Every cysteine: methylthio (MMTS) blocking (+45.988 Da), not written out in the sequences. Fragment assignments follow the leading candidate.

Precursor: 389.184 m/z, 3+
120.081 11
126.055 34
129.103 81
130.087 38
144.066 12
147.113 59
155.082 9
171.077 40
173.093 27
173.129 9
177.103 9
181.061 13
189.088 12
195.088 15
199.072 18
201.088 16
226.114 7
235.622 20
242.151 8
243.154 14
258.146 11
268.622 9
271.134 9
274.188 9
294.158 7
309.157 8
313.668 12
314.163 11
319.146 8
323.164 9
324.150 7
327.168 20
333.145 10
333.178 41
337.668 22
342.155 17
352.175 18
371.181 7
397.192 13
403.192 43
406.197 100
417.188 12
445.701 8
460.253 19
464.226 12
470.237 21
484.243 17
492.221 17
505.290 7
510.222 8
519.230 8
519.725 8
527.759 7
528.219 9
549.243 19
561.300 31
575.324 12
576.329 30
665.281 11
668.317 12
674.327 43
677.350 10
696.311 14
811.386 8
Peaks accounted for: 147.113 [y_1 +K], 333.178 [y_3 +GE], 470.237 [y_4 +H], 235.622 [y_4 2+], 309.157 [y_5 2+ +F], 674.327 [y_6 +G], 337.668 [y_6 2+], 811.386 [y_7 +H], 406.197 [y_7 2+], 484.243 [y_9 2+ +GV], 323.164 [y_9 3+], 527.759 [y_10 2+ +S], 352.175 [y_10 3+], 199.072 [b_2 +[Glu->pyro-Glu]-ES], 492.221 [b_5 +GVH], 549.243 [b_6 +G], 696.311 [b_7 +F], 417.188 [b_8 2+ +H], 445.701 [b_9 2+ +G], 510.222 [b_10 2+ +E], 129.103 [y_1-H2O], 130.087 [y_1-NH3], 258.146 [y_2-H2O], 397.192 [y_7-H2O 2+], 181.061 [b_2-H2O], 171.077 [a_2], 464.226 [a_5], 668.317 [a_7], 195.088 [HG internal], 294.158 [GVH internal], 342.155 [HGF internal], 120.081 [imm F]
Rank 1: [Glu->pyro-Glu]-ESGVHGFHGEK, probability 90%
PTMs: cyclisation to pyroglutamate on the N-terminus | Monoisotopic mass: 1164.5312 Da | Intensity explained: 62% | Backbone bonds with an ion: 9 of 10 | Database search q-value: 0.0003 | Observed mass: 1164.530 Da

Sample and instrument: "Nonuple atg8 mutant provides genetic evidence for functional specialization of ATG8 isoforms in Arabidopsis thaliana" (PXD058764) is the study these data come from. The analysed material came from Arabidopsis thaliana. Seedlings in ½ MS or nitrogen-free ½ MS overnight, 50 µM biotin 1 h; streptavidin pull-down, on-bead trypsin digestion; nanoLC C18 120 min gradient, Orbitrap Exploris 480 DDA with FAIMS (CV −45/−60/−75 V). Cleaved with trypsin. MS instrument: Orbitrap Exploris 480 | fragmentation: HCD.